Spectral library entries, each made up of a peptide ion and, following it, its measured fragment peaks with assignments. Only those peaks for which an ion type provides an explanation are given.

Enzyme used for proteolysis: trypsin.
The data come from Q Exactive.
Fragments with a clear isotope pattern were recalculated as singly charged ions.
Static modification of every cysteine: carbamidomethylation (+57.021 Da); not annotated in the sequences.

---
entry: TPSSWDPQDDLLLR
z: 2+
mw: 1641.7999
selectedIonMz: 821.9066
moz: [159.092, 171.112, 175.118, 185.092, 199.107, 201.124, 226.119, 229.118, 268.130, 286.141, 355.162, 373.171, 514.370, 573.229, 629.395, 674.273, 969.532, 1084.552, 1357.658]
I: [123, 213, 149, 45, 219, 53, 63, 71, 51, 57, 92, 76, 121, 81, 62, 95, 1000, 159, 54]
ann: ["immonium W", "a(2)", "y(1)", "internal PS", "b(2)", "internal DL-CO", "internal PQ", "internal DL", "b(3)-H2O", "b(3)", "b(4)-H2O", "b(4)", "y(4)", "internal PSSWD", "y(5)", "b(6)", "y(8)", "y(9)", "y(11)"]
Confidence: near certain

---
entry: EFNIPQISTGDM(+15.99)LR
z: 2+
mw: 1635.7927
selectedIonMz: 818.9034
moz: [102.055, 120.081, 175.118, 200.139, 226.118, 228.134, 249.122, 259.107, 262.118, 277.117, 339.203, 371.240, 373.149, 391.160, 435.238, 731.364, 795.365, 908.443, 1069.559, 1133.559]
I: [49, 304, 143, 302, 336, 83, 227, 558, 85, 475, 89, 126, 1000, 750, 52, 165, 304, 135, 964, 877]
ann: ["a(1)", "immonium F", "y(1)", "internal NI-CO", "internal PQ", "internal NI", "a(2)", "b(2)-H2O", "internal FN", "b(2)", "internal IPQ", "y(3)-CH4SO", "b(3)-H2O", "b(3)", "y(3)", "y(7)-CH4SO", "y(7)", "y(8)", "y(10)-CH4SO", "y(10)"]
Confidence: near certain

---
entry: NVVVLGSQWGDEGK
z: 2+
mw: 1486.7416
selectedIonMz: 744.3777
moz: [129.102, 147.112, 159.091, 171.113, 171.149, 186.123, 199.144, 204.133, 214.118, 285.191, 295.176, 296.159, 313.186, 315.166, 333.177, 384.261, 412.254, 448.201, 505.224, 691.303, 802.333, 906.384, 963.414, 1076.487, 1175.563, 1274.621]
I: [71, 53, 30, 31, 161, 1000, 94, 94, 977, 55, 34, 49, 914, 45, 58, 32, 176, 47, 155, 178, 29, 63, 397, 263, 198, 58]
ann: ["y(1)-H2O", "y(1)", "immonium W", "internal LG", "internal VV-CO", "a(2)", "internal VV", "y(2)", "b(2)", "a(3)", "b(3)-H2O", "b(3)-NH3", "b(3)", "y(3)-H2O", "y(3)", "a(4)", "b(4)", "y(4)", "y(5)", "y(6)", "y(7)-NH3", "y(8)", "y(9)", "y(10)", "y(11)", "y(12)"]
Confidence: near certain